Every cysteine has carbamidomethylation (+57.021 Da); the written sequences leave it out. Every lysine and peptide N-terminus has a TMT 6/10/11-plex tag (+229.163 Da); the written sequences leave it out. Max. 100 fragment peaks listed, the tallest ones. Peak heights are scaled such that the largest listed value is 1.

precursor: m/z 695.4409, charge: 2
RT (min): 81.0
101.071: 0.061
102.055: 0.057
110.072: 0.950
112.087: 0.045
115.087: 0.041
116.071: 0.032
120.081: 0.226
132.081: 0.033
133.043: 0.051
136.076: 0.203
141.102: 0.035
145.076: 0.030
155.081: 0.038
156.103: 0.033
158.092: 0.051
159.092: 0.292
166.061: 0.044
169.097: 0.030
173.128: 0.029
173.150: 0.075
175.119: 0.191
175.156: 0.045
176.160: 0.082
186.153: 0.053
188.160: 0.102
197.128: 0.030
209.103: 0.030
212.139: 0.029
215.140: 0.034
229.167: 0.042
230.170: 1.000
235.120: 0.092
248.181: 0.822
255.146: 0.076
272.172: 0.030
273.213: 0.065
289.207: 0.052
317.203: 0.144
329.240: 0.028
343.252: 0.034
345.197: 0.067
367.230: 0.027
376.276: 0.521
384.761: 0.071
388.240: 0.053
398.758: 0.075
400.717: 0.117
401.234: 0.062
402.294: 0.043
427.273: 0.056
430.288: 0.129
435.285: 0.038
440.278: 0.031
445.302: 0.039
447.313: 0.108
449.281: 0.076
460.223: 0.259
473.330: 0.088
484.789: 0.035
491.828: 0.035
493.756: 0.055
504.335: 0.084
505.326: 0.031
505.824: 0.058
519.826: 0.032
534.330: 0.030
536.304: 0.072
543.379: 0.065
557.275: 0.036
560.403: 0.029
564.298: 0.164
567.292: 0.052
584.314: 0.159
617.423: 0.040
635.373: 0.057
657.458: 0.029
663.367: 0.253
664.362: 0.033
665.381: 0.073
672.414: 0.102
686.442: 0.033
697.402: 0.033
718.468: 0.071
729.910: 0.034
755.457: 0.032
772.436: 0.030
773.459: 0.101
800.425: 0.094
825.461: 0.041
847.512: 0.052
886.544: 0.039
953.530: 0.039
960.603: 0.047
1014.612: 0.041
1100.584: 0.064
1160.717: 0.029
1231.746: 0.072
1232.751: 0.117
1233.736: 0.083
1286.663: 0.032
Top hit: SLLETLQK [0.99]
Modified residues: only the fixed ones | Formula: C57[13C]8H114N12[15N]2O18 | Explained intensity: 28% | Bonds covered: 7 of 7 | Species: Bos taurus | Order not fixed by the main ion series: none
Interpreted peaks:
- y1, 376.276
- y2, 504.335
- y3, 617.423
- y4, 718.468
- y5, 847.512
- y6, 960.603
- b1, 317.203
- b2, 430.288
- b3, 543.379
- b4, 672.414
- b5, 773.459
- b6, 886.544
- b7, 1014.612
- b5-H2O, 755.457
- a1, 289.207
- a2, 402.294
- p-H2O++, 686.442
- Imm-Q, 101.071
- Imm-E, 102.055
- whole tag, 230.170

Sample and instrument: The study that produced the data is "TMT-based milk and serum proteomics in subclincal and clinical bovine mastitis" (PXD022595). The sample is from Bos taurus. Experimental condition: material: serum. The protein sample was treated with trypsin for digestion. Data acquired on Q Exactive.